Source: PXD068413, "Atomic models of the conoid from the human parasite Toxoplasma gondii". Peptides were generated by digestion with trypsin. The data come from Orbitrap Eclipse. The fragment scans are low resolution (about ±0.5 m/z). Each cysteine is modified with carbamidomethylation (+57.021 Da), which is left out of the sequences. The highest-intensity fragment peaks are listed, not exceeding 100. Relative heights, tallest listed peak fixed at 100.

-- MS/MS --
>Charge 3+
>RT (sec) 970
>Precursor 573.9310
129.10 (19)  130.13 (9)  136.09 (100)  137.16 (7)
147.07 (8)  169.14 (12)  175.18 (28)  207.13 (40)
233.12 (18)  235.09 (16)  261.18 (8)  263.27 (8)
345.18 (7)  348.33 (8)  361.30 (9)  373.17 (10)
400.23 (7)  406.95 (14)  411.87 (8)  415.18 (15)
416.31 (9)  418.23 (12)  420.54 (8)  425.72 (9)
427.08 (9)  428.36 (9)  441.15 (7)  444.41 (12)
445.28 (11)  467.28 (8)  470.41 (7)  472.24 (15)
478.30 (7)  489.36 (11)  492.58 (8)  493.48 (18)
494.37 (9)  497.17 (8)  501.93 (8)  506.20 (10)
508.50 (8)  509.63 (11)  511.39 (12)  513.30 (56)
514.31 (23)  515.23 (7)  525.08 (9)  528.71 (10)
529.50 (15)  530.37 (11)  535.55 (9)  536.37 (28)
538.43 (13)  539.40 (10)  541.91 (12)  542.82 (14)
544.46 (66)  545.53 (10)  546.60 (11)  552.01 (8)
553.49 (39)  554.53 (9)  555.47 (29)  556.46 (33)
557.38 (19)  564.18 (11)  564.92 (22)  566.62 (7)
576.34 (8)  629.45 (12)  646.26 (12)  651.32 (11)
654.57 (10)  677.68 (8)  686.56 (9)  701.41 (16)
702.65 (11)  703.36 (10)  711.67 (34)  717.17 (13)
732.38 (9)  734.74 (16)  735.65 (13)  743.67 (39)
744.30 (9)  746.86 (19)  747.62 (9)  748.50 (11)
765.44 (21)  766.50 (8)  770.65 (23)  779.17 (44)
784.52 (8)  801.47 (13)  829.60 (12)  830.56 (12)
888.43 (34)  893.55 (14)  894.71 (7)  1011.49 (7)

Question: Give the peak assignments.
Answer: imm. Y at 136.09; y1+ at 175.18; a2+ at 207.13; b2+ at 235.09; b8++ at 478.30; b9++ at 535.55; y4+ at 536.37; y10++ at 629.45; y5+ at 651.32; y11++ at 686.56; b12++ at 717.17; y12++ at 743.67; y6+ at 765.44; y6+ isotope at 766.50; y13++ at 779.17; y7+ at 893.55; y7+ isotope at 894.71

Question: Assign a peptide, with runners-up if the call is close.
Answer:
1) YANNSNYKNDTM[+15.9949]IR - secure

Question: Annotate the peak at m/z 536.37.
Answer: The ion y4+ accounts for m/z 536.37: the last 4 residues (TMIR), charge 1+.

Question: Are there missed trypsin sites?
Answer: 1 missed, following K8.

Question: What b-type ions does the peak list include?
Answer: b2, b8, b9 and b12.

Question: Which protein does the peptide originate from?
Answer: Mago nashi family protein 2, putative (TGME49_267420, S8EYX3), residues 90 to 103.